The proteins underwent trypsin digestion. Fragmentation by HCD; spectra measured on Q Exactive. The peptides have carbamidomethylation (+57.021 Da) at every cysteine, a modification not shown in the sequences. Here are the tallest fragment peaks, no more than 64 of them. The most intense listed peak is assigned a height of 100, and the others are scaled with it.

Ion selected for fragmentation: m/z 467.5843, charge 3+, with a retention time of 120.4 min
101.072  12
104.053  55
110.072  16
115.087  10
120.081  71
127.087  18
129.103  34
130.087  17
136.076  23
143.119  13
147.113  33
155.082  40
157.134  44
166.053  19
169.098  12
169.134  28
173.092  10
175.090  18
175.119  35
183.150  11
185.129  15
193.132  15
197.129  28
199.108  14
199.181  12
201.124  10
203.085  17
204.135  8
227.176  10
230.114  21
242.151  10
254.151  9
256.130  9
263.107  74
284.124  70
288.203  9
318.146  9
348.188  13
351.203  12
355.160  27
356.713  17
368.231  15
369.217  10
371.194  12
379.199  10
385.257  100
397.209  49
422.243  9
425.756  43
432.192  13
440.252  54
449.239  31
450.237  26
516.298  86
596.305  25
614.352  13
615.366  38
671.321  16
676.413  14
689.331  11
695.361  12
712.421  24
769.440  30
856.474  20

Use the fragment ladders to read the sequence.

Since the precursor at m/z 467.5843 has charge 3+, its neutral mass is 1399.731 Da.

y series, read from the C-terminus, starting from water plus a proton (19.018):
y1 175.119: +156.101 = R
y2 288.203: +113.084 = L/I
y3 385.257: +97.054 = P
y4 516.298: +131.041 = M
y5 615.366: +99.068 = V
y6 712.421: +97.055 = P
y7 769.440: +57.019 = G
y8 856.474: +87.034 = S
Last y -> MH+ (whole peptide): 544.26 = a gap (residues unknown)

b ions, from the N-terminus, starting at a proton (1.007):
b2 203.085: +202.078 = possibly A + M, or D + S, or T + T (order not shown)
b4 432.192: +229.107 = possibly Q + T (order not shown)
b(n) 689.331: +257.139 = possibly E + K, or R + T (order not shown)

Across the two ladders, b 432.192 to the complement of y 856.474: 113.08 = L/I

Combined: [202.078][229.107]LSGPVMPLR. These steps give only the mass of each gap. Any L could be I.

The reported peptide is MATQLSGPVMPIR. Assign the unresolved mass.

202.078: MA, 202.078 by calculation
229.107: TQ, 229.106 by calculation
Calculated mass 1399.732 Da; observed 1399.731 Da.

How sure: secure
Explained peaks: y_3+ 385.257, y_4+ 516.298, imm M 104.053, y_5+ 615.366, y_1+ 175.119, y_7+ 769.440, y_6+ 712.421, y_8+ 856.474, a_2+ 175.090, b_2+ 203.085, y_6++ 356.713, b_7-H2O+ 671.321, y_3++ 193.132, y_3-NH3+ 368.231, b_4+ 432.192, imm Q 101.072, b_7+ 689.331, internal GPV 254.151, y_2+ 288.203